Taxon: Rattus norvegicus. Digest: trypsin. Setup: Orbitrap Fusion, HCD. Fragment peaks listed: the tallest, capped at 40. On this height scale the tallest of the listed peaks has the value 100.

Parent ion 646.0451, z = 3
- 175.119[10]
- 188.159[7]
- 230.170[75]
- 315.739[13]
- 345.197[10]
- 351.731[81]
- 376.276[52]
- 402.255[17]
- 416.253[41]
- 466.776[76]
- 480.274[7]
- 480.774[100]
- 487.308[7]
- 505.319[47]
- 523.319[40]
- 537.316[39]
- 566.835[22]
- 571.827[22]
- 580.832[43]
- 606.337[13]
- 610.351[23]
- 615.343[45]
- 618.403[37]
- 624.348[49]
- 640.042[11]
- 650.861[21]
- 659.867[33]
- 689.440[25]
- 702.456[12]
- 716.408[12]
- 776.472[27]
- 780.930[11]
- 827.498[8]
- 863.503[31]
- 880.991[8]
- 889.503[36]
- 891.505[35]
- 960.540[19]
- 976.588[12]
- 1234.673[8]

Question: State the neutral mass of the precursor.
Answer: 1935.113 Da, i.e. (m/z − 1.00728) × 3.

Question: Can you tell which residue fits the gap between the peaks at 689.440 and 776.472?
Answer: The distance between the peaks is 87.032, which fits the residue mass of serine (S), 87.032.

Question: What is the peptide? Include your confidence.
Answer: (tmt)-K(tmt)DEELSSALEK(tmt), probability 0.99

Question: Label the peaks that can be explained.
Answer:
m/z 480.77: b4++
m/z 351.73: b2++
m/z 230.17: cleaved tag
m/z 376.28: y1
m/z 624.35: b7++
m/z 505.32: y2
m/z 615.34: b7-H2O++
m/z 580.83: b6++
m/z 416.25: b3++
m/z 537.32: b5++
m/z 618.40: y3
m/z 659.87: b8++
m/z 863.50: y6
m/z 776.47: y5
m/z 689.44: y4
m/z 571.83: b6-H2O++
m/z 650.86: b8-H2O++
m/z 960.54: b4
m/z 976.59: y7
m/z 702.46: b2
m/z 716.41: b9++
m/z 640.04: precursor-H2O+++
m/z 780.93: b10++
m/z 1234.67: y9
m/z 487.31: y2-H2O